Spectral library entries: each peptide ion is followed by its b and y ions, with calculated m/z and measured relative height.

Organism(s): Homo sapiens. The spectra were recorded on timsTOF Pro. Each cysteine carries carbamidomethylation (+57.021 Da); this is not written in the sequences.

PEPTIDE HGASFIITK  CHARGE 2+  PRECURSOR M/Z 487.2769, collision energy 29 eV
353.157 55 "b4";
361.245 58 "y3";
500.225 50 "b5";
613.309 91 "b6";
708.429 59 "y6";
726.393 54 "b7";
779.466 34 "y7";
827.441 42 "b8";
836.488 100 "y8"

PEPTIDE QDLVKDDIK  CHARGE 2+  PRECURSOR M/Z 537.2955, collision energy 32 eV
260.197 35 "y2";
375.224 48 "y3";
456.245 62 "b4";
490.251 27 "y4";
584.340 32 "b5";
618.346 64 "y5";
717.414 48 "y6";
814.394 37 "b7";
830.498 73 "y7";
927.478 100 "b8";
945.525 41 "y8"

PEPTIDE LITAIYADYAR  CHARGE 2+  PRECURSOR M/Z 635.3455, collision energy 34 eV
399.260 74 "b4";
409.219 100 "y3";
524.246 65 "y4";
595.283 55 "y5";
758.347 86 "y6";
871.431 48 "y7";
942.468 72 "y8";
1043.516 45 "y9";
1156.600 38 "y10"

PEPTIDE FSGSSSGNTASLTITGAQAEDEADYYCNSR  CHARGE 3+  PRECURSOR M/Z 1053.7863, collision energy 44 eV
536.225 65 "y4";
553.225 72 "b6";
699.288 38 "y5";
724.290 43 "b8";
810.815 90 "y13++";
825.337 41 "b9";
862.351 59 "y6";
896.374 45 "b10";
977.378 49 "y7";
981.910 70 "y17++";
983.406 25 "b11";
1032.434 62 "y18++";
1048.415 100 "y8";
1096.491 43 "b12";
1177.458 49 "y9";
1197.538 60 "b13";
1292.485 15 "y10";
1421.527 35 "y11";
1539.729 22 "b17";
1620.623 60 "y13";
1667.787 19 "b18"

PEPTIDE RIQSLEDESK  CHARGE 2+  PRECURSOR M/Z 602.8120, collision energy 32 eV
598.367 72 "b5";
727.410 87 "b6";
807.373 45 "y7";
842.437 54 "b7";
971.479 100 "b8"